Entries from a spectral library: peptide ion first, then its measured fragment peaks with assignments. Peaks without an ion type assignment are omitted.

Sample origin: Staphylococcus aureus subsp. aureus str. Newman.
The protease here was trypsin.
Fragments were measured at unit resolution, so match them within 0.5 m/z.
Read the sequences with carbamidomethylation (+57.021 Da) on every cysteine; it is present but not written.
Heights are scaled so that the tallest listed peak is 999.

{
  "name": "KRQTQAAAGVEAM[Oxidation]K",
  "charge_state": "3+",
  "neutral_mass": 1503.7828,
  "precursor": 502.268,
  "x": [357.3, 384.0, 392.7, 570.9, 593.3, 606.6, 642.3, 650.4, 651.5, 688.8, 713.5, 721.5, 722.4, 792.5, 863.5],
  "rel": [304, 443, 705, 279, 212, 118, 124, 999, 202, 144, 105, 695, 222, 298, 124],
  "label": ["b6++", "b7-H2O++", "b7++", "b11++", "y5", "b12++", "b5", "y6", "y6 isotope", "y13++", "b6", "y7", "y7 isotope", "y8", "y9"]
}
Confidence: 0.99

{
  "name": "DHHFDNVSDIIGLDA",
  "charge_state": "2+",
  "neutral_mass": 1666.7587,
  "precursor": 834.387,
  "x": [488.3, 534.2, 590.7, 647.3, 675.8, 723.5, 732.4, 789.8, 865.3, 934.2, 1049.3, 1050.4, 1067.3, 1180.6, 1293.6, 1350.7],
  "rel": [54, 106, 194, 197, 569, 315, 999, 443, 155, 75, 69, 74, 139, 340, 385, 56],
  "label": ["y5", "b9++", "b10++", "b11++", "b12++", "b13-H2O++", "b13++", "b14++", "b7", "b8-H2O", "b9-H2O", "b9-NH3", "b9", "b10", "b11", "b12"]
}
Confidence: 0.99

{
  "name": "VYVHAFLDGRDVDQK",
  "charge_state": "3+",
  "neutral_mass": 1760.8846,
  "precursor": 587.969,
  "x": [235.1, 257.2, 258.1, 263.1, 275.1, 409.3, 489.2, 499.3, 500.7, 555.1, 570.4, 632.6, 637.6, 701.1, 744.6, 750.6, 808.4, 832.1, 945.5, 946.5],
  "rel": [47, 43, 87, 47, 97, 313, 30, 34, 143, 90, 108, 118, 48, 328, 999, 349, 26, 65, 155, 69],
  "label": ["a2", "y2-H2O", "y2-NH3", "b2", "y2", "y7++", "y4", "b4", "y13+++", "y14+++", "b5", "y11++", "b11++", "y12++", "b13++", "y13++", "b14++", "y14++", "b8", "b8 isotope"]
}
Confidence: 0.99